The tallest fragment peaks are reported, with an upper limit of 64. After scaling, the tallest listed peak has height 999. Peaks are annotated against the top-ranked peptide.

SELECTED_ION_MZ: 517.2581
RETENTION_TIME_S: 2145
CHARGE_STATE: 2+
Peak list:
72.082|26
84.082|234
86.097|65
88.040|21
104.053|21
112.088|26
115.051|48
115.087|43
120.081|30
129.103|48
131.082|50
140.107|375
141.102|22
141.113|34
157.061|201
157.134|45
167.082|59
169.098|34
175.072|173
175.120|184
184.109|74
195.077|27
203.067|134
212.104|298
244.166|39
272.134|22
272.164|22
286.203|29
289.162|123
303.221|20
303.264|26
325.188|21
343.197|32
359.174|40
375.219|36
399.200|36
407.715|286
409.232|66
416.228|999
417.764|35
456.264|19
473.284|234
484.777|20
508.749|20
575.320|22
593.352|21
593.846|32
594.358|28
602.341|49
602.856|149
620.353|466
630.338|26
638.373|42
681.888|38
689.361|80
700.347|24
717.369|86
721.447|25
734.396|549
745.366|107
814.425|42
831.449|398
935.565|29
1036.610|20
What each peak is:
| m/z | ion |
|---|---|
| 416.228 | y(6)++ |
| 734.396 | y(5) |
| 620.353 | y(4) |
| 831.449 | y(6) |
| 212.104 | internal-PN |
| 407.715 | y(6)-NH3++ |
| 473.284 | y(3) |
| 175.120 | y(1) |
| 175.072 | a(2) |
| 203.067 | b(2) |
| 289.162 | y(2) |
| 717.369 | y(5)-NH3 |
| 184.109 | internal-PN-CO |
| 602.341 | y(4)-H2O |
| 814.425 | y(6)-NH3 |
| 359.174 | internal-PNF |
| 120.081 | immonium F |
| 112.088 | immonium R-NH3 |
| 272.134 | y(2)-NH3 |
| 88.040 | immonium D |
| 508.749 | precursor-NH3++ |
Putative IDs:
1. SDPNFK[Propionyl]NR 90%
Modified residues: propionylation on K6; Chemical formula: C44H68N14O15; Mass error: +2.7 ppm; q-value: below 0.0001; Protein match: Mitochondrial import receptor subunit TOM20 homolog (TOMM20, Q15388); Location: 30-37; Species: Homo sapiens; Observed mass: 1032.502 Da; Order taken from the database: S1-D2

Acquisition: The origin of the sample is Homo sapiens. Conditions of this sample: strain: U2OS; material: cells (histone gel bands from total extract). Proteins were cut into peptides with trypsin. Instrument = Q Exactive HF; fragmentation = HCD.